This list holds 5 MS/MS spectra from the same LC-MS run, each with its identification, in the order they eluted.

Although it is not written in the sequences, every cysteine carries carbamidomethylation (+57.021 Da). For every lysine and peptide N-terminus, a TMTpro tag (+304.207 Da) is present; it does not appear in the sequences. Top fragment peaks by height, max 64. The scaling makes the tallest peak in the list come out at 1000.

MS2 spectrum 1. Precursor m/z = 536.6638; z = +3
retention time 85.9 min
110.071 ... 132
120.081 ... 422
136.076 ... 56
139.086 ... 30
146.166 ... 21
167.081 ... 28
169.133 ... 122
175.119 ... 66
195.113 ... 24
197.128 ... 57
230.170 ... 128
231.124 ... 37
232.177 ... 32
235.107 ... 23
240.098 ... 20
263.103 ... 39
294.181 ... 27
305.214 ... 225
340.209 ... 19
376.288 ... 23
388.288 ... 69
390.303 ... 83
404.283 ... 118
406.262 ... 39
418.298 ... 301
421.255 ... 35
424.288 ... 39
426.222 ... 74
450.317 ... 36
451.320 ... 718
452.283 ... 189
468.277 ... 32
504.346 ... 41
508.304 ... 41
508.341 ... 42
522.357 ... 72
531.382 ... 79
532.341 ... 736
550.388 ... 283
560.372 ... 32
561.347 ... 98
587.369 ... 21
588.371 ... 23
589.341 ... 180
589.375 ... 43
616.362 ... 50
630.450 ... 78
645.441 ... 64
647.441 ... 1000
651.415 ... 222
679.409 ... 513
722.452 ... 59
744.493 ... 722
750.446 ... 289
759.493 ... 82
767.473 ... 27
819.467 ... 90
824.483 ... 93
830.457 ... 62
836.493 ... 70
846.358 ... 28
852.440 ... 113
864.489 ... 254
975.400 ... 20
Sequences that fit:
1) LNFANPPVK (99%)
Fragment matches:
110.071 ... 132 [?]
120.081 ... 422 [imm F]
136.076 ... 56 [?]
139.086 ... 30 [?]
146.166 ... 21 [?]
167.081 ... 28 [?]
169.133 ... 122 [PV-CO internal]
175.119 ... 66 [?]
195.113 ... 24 [PP internal]
197.128 ... 57 [PV internal]
230.170 ... 128 [?]
231.124 ... 37 [?]
232.177 ... 32 [?]
235.107 ... 23 [?]
240.098 ... 20 [?]
263.103 ... 39 [?]
294.181 ... 27 [PPV internal]
305.214 ... 225 [tag ion]
340.209 ... 19 [?]
376.288 ... 23 [?]
388.288 ... 69 [?]
390.303 ... 83 [a1]
404.283 ... 118 [?]
406.262 ... 39 [?]
418.298 ... 301 [b1]
421.255 ... 35 [y5-NH3 2+]
424.288 ... 39 [?]
426.222 ... 74 [?]
450.317 ... 36 [?]
451.320 ... 718 [y1]
452.283 ... 189 [?]
468.277 ... 32 [?]
504.346 ... 41 [a2]
508.304 ... 41 [?]
508.341 ... 42 [?]
522.357 ... 72 [?]
531.382 ... 79 [?]
532.341 ... 736 [b2]
550.388 ... 283 [y2]
560.372 ... 32 [?]
561.347 ... 98 [?]
587.369 ... 21 [?]
588.371 ... 23 [?]
589.341 ... 180 [?]
589.375 ... 43 [?]
616.362 ... 50 [?]
630.450 ... 78 [?]
645.441 ... 64 [?]
647.441 ... 1000 [y3]
651.415 ... 222 [a3]
679.409 ... 513 [b3]
722.452 ... 59 [a4]
744.493 ... 722 [y4]
750.446 ... 289 [b4]
759.493 ... 82 [?]
767.473 ... 27 [?]
819.467 ... 90 [?]
824.483 ... 93 [?]
830.457 ... 62 [?]
836.493 ... 70 [a5]
846.358 ... 28 [?]
852.440 ... 113 [?]
864.489 ... 254 [b5]
975.400 ... 20 [?]

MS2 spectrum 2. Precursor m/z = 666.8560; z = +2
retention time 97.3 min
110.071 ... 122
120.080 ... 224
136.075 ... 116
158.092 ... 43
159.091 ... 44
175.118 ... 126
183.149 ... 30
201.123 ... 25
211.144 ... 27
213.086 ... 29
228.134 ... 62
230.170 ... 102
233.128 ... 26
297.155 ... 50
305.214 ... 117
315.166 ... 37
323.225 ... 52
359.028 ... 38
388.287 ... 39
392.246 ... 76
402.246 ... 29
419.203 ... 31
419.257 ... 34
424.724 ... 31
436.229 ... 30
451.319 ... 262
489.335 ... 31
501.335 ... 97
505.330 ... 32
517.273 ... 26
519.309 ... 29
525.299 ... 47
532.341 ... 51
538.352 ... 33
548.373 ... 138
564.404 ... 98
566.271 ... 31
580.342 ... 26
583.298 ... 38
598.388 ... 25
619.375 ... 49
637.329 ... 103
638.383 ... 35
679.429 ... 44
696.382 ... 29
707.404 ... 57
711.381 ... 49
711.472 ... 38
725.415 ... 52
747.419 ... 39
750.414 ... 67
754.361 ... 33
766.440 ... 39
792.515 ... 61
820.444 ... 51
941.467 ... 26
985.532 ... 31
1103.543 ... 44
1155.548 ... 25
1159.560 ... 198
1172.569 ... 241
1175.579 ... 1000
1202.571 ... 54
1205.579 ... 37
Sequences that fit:
1) SMNIFGGFR (99%)
Fragment matches:
110.071 ... 122 [?]
120.080 ... 224 [imm F]
136.075 ... 116 [?]
158.092 ... 43 [y1-NH3]
159.091 ... 44 [?]
175.118 ... 126 [y1]
183.149 ... 30 [?]
201.123 ... 25 [?]
211.144 ... 27 [?]
213.086 ... 29 [?]
228.134 ... 62 [?]
230.170 ... 102 [?]
233.128 ... 26 [?]
297.155 ... 50 [?]
305.214 ... 117 [tag ion]
315.166 ... 37 [?]
323.225 ... 52 [?]
359.028 ... 38 [?]
388.287 ... 39 [?]
392.246 ... 76 [b1]
402.246 ... 29 [?]
419.203 ... 31 [y4-NH3]
419.257 ... 34 [?]
424.724 ... 31 [?]
436.229 ... 30 [y4]
451.319 ... 262 [?]
489.335 ... 31 [?]
501.335 ... 97 [?]
505.330 ... 32 [?]
517.273 ... 26 [?]
519.309 ... 29 [?]
525.299 ... 47 [?]
532.341 ... 51 [?]
538.352 ... 33 [?]
548.373 ... 138 [?]
564.404 ... 98 [?]
566.271 ... 31 [y5-NH3]
580.342 ... 26 [?]
583.298 ... 38 [y5]
598.388 ... 25 [?]
619.375 ... 49 [?]
637.329 ... 103 [b3]
638.383 ... 35 [?]
679.429 ... 44 [?]
696.382 ... 29 [y6]
707.404 ... 57 [?]
711.381 ... 49 [?]
711.472 ... 38 [?]
725.415 ... 52 [?]
747.419 ... 39 [?]
750.414 ... 67 [b4]
754.361 ... 33 [?]
766.440 ... 39 [?]
792.515 ... 61 [?]
820.444 ... 51 [?]
941.467 ... 26 [y8]
985.532 ... 31 [?]
1103.543 ... 44 [?]
1155.548 ... 25 [?]
1159.560 ... 198 [?]
1172.569 ... 241 [?]
1175.579 ... 1000 [?]
1202.571 ... 54 [?]
1205.579 ... 37 [?]

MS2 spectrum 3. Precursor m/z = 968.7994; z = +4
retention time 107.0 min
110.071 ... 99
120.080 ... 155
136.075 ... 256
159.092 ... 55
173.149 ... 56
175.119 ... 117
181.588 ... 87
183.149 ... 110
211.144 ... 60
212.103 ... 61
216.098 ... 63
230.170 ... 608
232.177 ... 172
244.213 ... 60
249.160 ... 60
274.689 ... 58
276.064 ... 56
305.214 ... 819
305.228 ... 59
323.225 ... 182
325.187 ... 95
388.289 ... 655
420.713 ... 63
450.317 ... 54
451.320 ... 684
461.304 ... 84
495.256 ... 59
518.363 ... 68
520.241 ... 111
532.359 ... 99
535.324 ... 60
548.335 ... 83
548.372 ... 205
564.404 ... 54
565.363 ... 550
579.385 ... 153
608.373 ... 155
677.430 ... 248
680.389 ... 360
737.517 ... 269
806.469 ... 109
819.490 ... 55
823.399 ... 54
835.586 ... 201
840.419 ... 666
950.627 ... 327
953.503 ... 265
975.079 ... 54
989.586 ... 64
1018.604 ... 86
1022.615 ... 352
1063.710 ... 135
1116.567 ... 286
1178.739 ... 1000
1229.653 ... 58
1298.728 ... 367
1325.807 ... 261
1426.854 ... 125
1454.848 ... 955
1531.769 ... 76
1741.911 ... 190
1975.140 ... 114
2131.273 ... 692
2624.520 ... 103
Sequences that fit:
1) KVNIDFEPFKPINTSLYLCDNK (99%)
Fragment matches:
110.071 ... 99 [?]
120.080 ... 155 [imm F]
136.075 ... 256 [imm Y]
159.092 ... 55 [?]
173.149 ... 56 [?]
175.119 ... 117 [?]
181.588 ... 87 [?]
183.149 ... 110 [PI-CO internal]
211.144 ... 60 [PI internal]
212.103 ... 61 [?]
216.098 ... 63 [NT internal]
230.170 ... 608 [?]
232.177 ... 172 [?]
244.213 ... 60 [?]
249.160 ... 60 [?]
274.689 ... 58 [?]
276.064 ... 56 [CD internal]
305.214 ... 819 [tag ion]
305.228 ... 59 [?]
323.225 ... 182 [?]
325.187 ... 95 [PIN internal]
388.289 ... 655 [?]
420.713 ... 63 [y4 2+]
450.317 ... 54 [?]
451.320 ... 684 [y1]
461.304 ... 84 [?]
495.256 ... 59 [?]
518.363 ... 68 [?]
520.241 ... 111 [?]
532.359 ... 99 [b4 2+]
535.324 ... 60 [?]
548.335 ... 83 [y2-NH3]
548.372 ... 205 [?]
564.404 ... 54 [?]
565.363 ... 550 [y2]
579.385 ... 153 [?]
608.373 ... 155 [?]
677.430 ... 248 [PFK internal]
680.389 ... 360 [y3]
737.517 ... 269 [b1]
806.469 ... 109 [EPFK internal]
819.490 ... 55 [?]
823.399 ... 54 [y4-NH3]
835.586 ... 201 [?]
840.419 ... 666 [y4]
950.627 ... 327 [b3]
953.503 ... 265 [y5]
975.079 ... 54 [?]
989.586 ... 64 [?]
1018.604 ... 86 [?]
1022.615 ... 352 [?]
1063.710 ... 135 [b4]
1116.567 ... 286 [y6]
1178.739 ... 1000 [b5]
1229.653 ... 58 [y7]
1298.728 ... 367 [?]
1325.807 ... 261 [b6]
1426.854 ... 125 [a7]
1454.848 ... 955 [b7]
1531.769 ... 76 [y10]
1741.911 ... 190 [y12]
1975.140 ... 114 [?]
2131.273 ... 692 [b10]
2624.520 ... 103 [?]

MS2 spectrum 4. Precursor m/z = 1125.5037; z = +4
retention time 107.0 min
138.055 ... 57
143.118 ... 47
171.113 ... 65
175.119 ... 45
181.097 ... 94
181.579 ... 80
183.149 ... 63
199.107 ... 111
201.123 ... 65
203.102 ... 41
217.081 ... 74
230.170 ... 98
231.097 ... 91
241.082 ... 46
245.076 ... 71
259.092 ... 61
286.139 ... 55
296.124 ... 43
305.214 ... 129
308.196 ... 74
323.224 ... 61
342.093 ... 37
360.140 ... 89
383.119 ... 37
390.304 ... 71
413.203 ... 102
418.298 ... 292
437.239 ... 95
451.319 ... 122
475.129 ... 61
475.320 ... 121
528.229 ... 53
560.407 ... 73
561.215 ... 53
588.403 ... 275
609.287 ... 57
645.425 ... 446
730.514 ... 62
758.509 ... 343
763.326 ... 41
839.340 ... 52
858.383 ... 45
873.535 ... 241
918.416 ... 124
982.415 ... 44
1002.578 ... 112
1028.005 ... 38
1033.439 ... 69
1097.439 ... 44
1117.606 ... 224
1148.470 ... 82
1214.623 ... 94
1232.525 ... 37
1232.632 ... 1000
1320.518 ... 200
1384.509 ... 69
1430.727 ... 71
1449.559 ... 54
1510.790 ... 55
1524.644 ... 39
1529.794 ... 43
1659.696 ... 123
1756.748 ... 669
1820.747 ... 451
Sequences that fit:
1) LGLGIDEDDPTVDDTSAAVTEEMPPLEGDDDTSRM(+15.99)EEVD (90%)
Fragment matches:
138.055 ... 57 [?]
143.118 ... 47 [GL-CO internal]
171.113 ... 65 [GL internal]
175.119 ... 45 [?]
181.097 ... 94 [PT-H2O internal]
181.579 ... 80 [?]
183.149 ... 63 [?]
199.107 ... 111 [PT internal]
201.123 ... 65 [TV internal]
203.102 ... 41 [TE-CO internal]
217.081 ... 74 [DT internal]
230.170 ... 98 [?]
231.097 ... 91 [TE internal]
241.082 ... 46 [EE-H2O internal]
245.076 ... 71 [DE internal]
259.092 ... 61 [EE internal]
286.139 ... 55 [GID internal]
296.124 ... 43 [?]
305.214 ... 129 [tag ion]
308.196 ... 74 [PPL internal]
323.224 ... 61 [?]
342.093 ... 37 [?]
360.140 ... 89 [TEE internal]
383.119 ... 37 [?]
390.304 ... 71 [a1]
413.203 ... 102 [DPTV internal]
418.298 ... 292 [b1]
437.239 ... 95 [PPLE internal]
451.319 ... 122 [?]
475.129 ... 61 [DEDD internal]
475.320 ... 121 [b2]
528.229 ... 53 [PTVDD internal]
560.407 ... 73 [a3]
561.215 ... 53 [?]
588.403 ... 275 [b3]
609.287 ... 57 [PPLEGD internal]
645.425 ... 446 [b4]
730.514 ... 62 [a5]
758.509 ... 343 [b5]
763.326 ... 41 [?]
839.340 ... 52 [?]
858.383 ... 45 [?]
873.535 ... 241 [b6]
918.416 ... 124 [y8-CH4SO]
982.415 ... 44 [y8]
1002.578 ... 112 [b7]
1028.005 ... 38 [?]
1033.439 ... 69 [y9-CH4SO]
1097.439 ... 44 [y9]
1117.606 ... 224 [b8]
1148.470 ... 82 [y10-CH4SO]
1214.623 ... 94 [b9-H2O]
1232.525 ... 37 [?]
1232.632 ... 1000 [b9]
1320.518 ... 200 [y12-CH4SO]
1384.509 ... 69 [y12]
1430.727 ... 71 [b11]
1449.559 ... 54 [y13-CH4SO]
1510.790 ... 55 [?]
1524.644 ... 39 [?]
1529.794 ... 43 [b12]
1659.696 ... 123 [y15-CH4SO]
1756.748 ... 669 [y16-CH4SO]
1820.747 ... 451 [y16]

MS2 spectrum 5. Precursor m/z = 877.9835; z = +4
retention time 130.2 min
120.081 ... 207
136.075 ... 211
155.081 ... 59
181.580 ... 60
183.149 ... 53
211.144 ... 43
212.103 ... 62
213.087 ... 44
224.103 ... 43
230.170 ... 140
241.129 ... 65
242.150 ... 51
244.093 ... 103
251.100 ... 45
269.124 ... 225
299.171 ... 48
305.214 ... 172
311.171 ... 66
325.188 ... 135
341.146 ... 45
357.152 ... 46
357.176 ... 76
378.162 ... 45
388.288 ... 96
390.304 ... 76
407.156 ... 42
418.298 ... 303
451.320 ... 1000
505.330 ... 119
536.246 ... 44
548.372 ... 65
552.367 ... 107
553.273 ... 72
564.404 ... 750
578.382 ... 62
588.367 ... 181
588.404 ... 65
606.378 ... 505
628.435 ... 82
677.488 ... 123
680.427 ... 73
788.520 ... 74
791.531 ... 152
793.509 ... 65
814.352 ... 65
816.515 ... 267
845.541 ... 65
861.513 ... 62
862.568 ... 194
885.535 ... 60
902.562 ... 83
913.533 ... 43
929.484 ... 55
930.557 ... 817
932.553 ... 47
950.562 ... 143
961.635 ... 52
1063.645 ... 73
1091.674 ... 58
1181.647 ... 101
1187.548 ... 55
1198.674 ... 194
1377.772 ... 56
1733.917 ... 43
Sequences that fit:
1) ISTPLNPGNPVNNQMFIQDYVANLLK (90%)
Fragment matches:
120.081 ... 207 [imm F]
136.075 ... 211 [imm Y]
155.081 ... 59 [PG internal]
181.580 ... 60 [?]
183.149 ... 53 [PL-CO internal]
211.144 ... 43 [PL internal]
212.103 ... 62 [NP internal]
213.087 ... 44 [?]
224.103 ... 43 [?]
230.170 ... 140 [?]
241.129 ... 65 [?]
242.150 ... 51 [IQ internal]
244.093 ... 103 [QD internal]
251.100 ... 45 [?]
269.124 ... 225 [NPG internal]
299.171 ... 48 [ANL internal]
305.214 ... 172 [tag ion]
311.171 ... 66 [NPV internal]
325.188 ... 135 [PLN internal]
341.146 ... 45 [?]
357.152 ... 46 [NNQ internal]
357.176 ... 76 [IQD internal]
378.162 ... 45 [?]
388.288 ... 96 [?]
390.304 ... 76 [a1]
407.156 ... 42 [QDY internal]
418.298 ... 303 [b1]
451.320 ... 1000 [y1]
505.330 ... 119 [b2]
536.246 ... 44 [?]
548.372 ... 65 [?]
552.367 ... 107 [?]
553.273 ... 72 [PVNNQ internal]
564.404 ... 750 [y2]
578.382 ... 62 [a3]
588.367 ... 181 [b3-H2O]
588.404 ... 65 [?]
606.378 ... 505 [b3]
628.435 ... 82 [?]
677.488 ... 123 [y3]
680.427 ... 73 [?]
788.520 ... 74 [a5]
791.531 ... 152 [y4]
793.509 ... 65 [?]
814.352 ... 65 [?]
816.515 ... 267 [b5]
845.541 ... 65 [y5-NH3]
861.513 ... 62 [?]
862.568 ... 194 [y5]
885.535 ... 60 [?]
902.562 ... 83 [a6]
913.533 ... 43 [b6-NH3]
929.484 ... 55 [?]
930.557 ... 817 [b6]
932.553 ... 47 [?]
950.562 ... 143 [?]
961.635 ... 52 [y6]
1063.645 ... 73 [?]
1091.674 ... 58 [?]
1181.647 ... 101 [b9-NH3]
1187.548 ... 55 [?]
1198.674 ... 194 [b9]
1377.772 ... 56 [b11-NH3]
1733.917 ... 43 [b14-NH3]

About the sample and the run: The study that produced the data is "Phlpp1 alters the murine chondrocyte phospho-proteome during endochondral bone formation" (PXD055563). The material is from Mus musculus. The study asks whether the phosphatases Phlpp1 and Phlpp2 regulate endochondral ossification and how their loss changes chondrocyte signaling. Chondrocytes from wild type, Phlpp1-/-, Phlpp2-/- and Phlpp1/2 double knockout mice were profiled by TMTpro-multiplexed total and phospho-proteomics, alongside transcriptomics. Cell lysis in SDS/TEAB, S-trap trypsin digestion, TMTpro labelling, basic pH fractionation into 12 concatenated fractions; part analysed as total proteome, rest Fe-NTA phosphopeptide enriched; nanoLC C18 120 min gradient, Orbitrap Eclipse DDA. Experimental condition: material: chondrocytes; extract: total protein (unenriched); fraction: 07. Proteins were cut into peptides with trypsin.